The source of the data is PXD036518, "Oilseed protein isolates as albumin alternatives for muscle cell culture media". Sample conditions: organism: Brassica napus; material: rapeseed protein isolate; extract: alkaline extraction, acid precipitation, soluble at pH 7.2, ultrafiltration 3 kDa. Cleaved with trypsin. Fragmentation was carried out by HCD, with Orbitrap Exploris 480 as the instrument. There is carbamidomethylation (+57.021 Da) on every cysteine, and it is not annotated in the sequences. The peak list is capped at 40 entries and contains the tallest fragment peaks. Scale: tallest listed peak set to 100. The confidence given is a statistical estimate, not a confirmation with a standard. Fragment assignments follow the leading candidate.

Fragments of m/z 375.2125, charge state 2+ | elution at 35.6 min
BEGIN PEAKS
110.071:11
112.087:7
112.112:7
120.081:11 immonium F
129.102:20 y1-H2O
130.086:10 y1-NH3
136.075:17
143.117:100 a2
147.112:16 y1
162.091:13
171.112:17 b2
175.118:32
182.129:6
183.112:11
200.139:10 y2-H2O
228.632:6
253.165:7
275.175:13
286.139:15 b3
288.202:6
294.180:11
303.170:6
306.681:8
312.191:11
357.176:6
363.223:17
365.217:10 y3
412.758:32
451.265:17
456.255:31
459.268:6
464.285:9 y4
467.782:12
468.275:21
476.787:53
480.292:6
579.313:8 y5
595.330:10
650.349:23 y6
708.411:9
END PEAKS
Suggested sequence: VADVFAK (moderate); else VADVAFK (very low)
Precursor neutral mass: 748.410 Da